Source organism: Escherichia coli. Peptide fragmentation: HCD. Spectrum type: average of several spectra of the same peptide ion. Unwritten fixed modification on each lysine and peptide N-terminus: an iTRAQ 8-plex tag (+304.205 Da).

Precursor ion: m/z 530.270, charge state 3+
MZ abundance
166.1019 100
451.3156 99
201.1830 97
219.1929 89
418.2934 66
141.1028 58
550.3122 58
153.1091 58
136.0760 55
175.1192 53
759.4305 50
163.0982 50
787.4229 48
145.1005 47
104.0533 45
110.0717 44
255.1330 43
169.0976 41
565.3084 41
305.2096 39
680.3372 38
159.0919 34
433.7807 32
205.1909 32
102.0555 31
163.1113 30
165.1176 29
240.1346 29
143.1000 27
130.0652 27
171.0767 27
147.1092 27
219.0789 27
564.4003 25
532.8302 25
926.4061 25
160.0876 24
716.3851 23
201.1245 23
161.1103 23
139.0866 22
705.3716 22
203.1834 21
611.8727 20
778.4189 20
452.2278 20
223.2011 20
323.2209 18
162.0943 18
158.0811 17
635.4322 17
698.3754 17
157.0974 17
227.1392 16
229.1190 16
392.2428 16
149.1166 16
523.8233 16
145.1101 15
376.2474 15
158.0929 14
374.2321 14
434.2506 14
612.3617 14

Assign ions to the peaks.
175.1192  y1 +R
452.2278  y3 +NY
565.3084  y4 +I
680.3372  y5 +D
926.4061  y7 +DM
392.2428  b1 +S
550.3122  b3 +TG
778.4189  b5 +ID
158.0929  y1-NH3
104.0533  imm. M
136.0760  imm. Y
305.2096  intact tag

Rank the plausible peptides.
STGIDMDINYR (confidence 99%)